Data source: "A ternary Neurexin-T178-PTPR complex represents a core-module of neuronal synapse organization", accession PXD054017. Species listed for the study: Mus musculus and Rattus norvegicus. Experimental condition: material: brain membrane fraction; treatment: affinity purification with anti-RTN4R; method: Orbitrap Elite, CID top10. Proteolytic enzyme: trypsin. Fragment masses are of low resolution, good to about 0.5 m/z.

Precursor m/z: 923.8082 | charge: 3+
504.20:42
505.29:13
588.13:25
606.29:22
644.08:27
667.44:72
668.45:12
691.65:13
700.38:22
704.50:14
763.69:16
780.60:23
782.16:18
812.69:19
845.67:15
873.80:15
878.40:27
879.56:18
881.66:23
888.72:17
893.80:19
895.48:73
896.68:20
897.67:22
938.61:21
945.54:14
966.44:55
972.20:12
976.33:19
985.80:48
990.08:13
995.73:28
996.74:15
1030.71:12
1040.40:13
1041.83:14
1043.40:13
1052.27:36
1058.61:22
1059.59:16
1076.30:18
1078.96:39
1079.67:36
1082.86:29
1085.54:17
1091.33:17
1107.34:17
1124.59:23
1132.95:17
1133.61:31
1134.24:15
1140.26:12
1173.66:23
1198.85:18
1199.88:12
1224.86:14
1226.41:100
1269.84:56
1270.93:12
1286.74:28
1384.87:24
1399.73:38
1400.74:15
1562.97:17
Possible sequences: {"(cam)-YGQVTPLEIDILYQLADLYNASGR": 0.60, "another sequence or form": 0.40}
Measured neutral mass: 2768.403 Da
Peak identities: b21^2 1226.41 | y8 895.48 | y6 667.44 | b22^2 1269.84 | y9 966.44 | y5 504.20 | b12 1399.73 | y10 1079.67 | b18^2 1052.27 | y19^2 1082.86 | b17^2 995.73 | b11 1286.74 | y8-17 878.40 | y7 780.60 | b10 1173.66 | b9 1058.61 | b5 606.29 | b12^2 700.38 | y8 iso1 896.68 | b13^2 782.16 | y8-17 iso1 879.56 | b13 1562.97 | b9 iso1 1059.59 | b12 iso1 1400.74 | b8 945.54 | b12-18^2 691.65 | y6 iso1 668.45